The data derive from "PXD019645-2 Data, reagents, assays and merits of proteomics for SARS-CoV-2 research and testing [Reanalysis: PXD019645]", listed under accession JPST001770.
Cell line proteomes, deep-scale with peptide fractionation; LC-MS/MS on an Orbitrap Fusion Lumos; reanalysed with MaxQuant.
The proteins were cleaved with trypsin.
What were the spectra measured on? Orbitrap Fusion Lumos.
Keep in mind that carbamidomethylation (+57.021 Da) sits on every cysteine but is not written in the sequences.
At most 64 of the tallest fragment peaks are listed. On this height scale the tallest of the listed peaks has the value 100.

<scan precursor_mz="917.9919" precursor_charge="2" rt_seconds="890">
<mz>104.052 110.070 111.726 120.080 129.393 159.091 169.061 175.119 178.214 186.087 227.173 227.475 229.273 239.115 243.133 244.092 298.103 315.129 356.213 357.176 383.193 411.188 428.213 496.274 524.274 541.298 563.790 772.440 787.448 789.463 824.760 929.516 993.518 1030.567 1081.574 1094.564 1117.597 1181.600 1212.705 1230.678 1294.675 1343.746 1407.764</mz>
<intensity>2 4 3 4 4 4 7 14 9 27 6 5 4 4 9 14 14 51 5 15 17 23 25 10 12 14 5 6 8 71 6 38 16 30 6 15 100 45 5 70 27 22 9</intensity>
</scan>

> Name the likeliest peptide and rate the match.
ANELLLSTGM(+15.99)PGSFLIR (confidence 99%)

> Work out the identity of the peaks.
immonium M 104.052, immonium F 120.080, b2-NH3 169.061, y1 175.119, b2 186.087, internal LL 227.173, internal EL 243.133, internal NE 244.092, b3-NH3 298.103, b3 315.129, internal NEL 357.176, b4-NH3 411.188, b4 428.213, b5-NH3 524.274, b5 541.298, y7-NH3 772.440, y7 789.463, y9-CH4SO 929.516, y9 993.518, y10-CH4SO 1030.567, y10 1094.564, y11-CH4SO 1117.597, y11 1181.600, y12-CH4SO 1230.678, y12 1294.675, y13 1407.764

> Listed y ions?
y1, y7, y9, y10, y11, y12 and y13.